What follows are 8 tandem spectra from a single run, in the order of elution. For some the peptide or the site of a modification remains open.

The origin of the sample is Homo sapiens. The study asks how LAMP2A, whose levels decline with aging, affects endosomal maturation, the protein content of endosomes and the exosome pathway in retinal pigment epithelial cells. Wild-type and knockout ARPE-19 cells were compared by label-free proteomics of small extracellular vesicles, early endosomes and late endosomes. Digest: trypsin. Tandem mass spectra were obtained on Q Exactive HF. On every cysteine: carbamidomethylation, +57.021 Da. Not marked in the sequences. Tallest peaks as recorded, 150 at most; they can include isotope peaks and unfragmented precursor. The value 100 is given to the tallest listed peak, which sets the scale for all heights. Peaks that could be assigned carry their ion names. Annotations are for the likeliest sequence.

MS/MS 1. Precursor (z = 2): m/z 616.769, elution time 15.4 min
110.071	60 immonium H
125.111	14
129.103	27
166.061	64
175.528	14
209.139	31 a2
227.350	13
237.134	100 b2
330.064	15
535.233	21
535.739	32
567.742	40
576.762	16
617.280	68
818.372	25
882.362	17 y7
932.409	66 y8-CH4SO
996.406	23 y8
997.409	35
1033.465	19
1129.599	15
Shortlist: {"VHNSEENTM[Oxidation]R": "tentative"}

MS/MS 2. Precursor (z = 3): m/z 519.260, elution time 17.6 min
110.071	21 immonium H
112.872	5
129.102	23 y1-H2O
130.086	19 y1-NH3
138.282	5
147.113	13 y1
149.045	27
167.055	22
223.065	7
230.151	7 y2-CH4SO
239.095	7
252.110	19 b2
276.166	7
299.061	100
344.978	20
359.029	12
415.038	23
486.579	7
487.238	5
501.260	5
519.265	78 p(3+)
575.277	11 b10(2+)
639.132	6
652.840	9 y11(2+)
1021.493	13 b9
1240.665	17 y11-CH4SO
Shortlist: {"NHSQRPATEQLM[Oxidation]K": "good"}

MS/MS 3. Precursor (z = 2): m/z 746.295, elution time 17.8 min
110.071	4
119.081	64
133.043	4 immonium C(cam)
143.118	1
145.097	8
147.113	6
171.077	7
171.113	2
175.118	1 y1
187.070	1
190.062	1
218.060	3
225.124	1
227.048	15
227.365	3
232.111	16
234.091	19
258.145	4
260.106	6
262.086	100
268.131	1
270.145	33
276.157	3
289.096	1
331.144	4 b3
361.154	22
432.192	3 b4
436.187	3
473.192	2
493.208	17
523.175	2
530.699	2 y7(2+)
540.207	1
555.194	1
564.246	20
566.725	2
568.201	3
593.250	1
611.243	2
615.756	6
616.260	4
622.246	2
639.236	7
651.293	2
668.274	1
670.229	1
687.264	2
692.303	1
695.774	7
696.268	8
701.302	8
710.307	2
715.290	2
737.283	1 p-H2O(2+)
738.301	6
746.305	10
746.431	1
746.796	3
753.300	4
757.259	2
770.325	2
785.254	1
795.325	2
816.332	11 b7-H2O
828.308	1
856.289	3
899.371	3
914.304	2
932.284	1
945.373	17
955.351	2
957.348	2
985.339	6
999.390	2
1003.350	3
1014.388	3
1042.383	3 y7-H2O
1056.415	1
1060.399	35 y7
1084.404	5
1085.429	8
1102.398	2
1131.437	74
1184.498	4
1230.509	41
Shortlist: {"GSWTCELCCYR": "fair"}

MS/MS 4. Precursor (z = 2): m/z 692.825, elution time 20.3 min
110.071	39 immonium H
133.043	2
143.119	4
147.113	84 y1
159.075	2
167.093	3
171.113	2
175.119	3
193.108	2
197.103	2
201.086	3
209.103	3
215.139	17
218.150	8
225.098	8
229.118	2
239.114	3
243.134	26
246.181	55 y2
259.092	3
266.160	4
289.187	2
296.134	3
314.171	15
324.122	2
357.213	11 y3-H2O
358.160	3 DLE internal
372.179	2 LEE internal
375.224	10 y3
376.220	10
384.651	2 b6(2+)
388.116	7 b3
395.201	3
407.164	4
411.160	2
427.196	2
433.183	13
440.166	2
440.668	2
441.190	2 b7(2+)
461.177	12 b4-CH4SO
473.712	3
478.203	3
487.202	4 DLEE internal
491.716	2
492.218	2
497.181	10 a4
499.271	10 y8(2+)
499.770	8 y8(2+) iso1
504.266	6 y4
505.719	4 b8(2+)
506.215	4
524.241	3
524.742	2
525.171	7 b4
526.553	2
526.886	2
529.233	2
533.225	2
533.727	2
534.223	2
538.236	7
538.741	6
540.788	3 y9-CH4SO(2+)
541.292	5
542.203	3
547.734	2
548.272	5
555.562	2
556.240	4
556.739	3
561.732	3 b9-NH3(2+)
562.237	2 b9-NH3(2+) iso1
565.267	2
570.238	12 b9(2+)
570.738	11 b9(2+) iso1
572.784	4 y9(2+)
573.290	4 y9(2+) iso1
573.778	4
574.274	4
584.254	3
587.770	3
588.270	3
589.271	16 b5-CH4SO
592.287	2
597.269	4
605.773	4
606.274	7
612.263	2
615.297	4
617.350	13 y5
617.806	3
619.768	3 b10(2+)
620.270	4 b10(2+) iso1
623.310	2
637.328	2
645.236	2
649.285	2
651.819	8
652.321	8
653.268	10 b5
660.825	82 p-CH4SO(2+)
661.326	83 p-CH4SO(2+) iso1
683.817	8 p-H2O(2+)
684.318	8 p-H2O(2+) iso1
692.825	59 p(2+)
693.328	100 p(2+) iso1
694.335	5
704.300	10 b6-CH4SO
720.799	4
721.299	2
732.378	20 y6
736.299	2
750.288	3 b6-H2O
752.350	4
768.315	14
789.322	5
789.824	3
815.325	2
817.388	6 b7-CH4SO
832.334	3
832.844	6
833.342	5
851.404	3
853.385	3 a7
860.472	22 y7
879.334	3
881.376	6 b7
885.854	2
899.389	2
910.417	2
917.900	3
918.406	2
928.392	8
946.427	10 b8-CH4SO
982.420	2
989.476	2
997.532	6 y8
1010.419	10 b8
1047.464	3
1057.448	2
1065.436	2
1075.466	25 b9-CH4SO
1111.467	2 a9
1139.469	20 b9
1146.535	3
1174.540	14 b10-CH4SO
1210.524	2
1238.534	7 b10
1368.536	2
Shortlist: {"[Gln->pyro-Glu]-QEM[Oxidation]HKDLEEVK": "firm"}

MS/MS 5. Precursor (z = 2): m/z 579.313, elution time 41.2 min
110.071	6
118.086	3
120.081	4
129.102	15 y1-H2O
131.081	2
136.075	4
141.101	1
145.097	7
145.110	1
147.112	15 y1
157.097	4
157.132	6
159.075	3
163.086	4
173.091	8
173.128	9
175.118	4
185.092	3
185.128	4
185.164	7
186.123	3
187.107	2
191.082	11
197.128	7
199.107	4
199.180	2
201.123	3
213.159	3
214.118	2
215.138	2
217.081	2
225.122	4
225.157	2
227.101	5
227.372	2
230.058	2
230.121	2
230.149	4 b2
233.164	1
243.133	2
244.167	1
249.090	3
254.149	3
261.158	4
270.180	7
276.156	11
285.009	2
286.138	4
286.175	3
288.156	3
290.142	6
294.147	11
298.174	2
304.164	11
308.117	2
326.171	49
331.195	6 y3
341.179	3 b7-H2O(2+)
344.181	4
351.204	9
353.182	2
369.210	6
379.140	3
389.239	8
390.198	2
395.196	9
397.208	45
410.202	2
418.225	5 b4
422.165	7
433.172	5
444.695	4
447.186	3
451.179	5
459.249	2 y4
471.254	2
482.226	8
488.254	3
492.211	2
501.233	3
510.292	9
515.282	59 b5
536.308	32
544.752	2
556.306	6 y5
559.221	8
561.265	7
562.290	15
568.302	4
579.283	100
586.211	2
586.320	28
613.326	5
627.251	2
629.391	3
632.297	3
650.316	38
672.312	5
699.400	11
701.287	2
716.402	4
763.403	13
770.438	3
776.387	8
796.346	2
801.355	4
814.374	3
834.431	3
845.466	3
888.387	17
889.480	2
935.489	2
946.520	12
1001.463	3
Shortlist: {"KTSTPSPQPSK": "good"}

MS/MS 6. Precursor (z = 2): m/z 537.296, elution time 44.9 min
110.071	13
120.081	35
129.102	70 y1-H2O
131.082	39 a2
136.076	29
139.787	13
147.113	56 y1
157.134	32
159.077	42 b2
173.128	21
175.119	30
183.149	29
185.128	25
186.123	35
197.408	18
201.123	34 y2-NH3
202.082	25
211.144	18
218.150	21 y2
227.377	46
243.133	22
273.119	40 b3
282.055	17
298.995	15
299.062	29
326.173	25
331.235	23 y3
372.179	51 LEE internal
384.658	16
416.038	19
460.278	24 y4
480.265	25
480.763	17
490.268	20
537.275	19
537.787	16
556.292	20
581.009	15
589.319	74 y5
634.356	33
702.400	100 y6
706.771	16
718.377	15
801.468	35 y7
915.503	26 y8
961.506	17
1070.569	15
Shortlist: {"ASNVLEEIAK": "firm"}

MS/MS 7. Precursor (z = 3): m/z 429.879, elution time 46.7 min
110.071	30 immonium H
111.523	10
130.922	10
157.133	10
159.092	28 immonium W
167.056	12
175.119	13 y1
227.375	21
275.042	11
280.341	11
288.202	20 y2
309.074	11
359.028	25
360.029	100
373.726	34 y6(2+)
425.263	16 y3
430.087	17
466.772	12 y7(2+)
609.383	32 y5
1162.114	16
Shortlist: {"[Gln->pyro-Glu]-QDEWHALHLR": "firm"}

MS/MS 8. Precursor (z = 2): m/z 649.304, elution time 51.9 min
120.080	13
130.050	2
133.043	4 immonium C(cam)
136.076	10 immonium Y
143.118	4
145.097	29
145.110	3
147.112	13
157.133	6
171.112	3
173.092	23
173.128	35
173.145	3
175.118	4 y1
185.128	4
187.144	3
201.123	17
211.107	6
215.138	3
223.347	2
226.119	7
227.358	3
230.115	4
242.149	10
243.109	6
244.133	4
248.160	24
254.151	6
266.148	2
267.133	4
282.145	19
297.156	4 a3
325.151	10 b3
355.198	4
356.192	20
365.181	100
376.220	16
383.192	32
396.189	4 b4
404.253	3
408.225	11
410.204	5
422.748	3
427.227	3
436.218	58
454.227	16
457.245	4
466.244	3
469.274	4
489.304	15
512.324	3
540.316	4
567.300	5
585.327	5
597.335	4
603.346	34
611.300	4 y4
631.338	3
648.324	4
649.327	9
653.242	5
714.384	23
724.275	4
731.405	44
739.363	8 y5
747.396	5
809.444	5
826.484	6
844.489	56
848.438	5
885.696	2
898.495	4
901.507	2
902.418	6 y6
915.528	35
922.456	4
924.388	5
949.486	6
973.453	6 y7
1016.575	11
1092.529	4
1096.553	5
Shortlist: {"[Gln->pyro-Glu]-QNVAYQYLCR": "fair", "[Gln->pyro-Glu]-QVNAYQYLCR": "speculative"}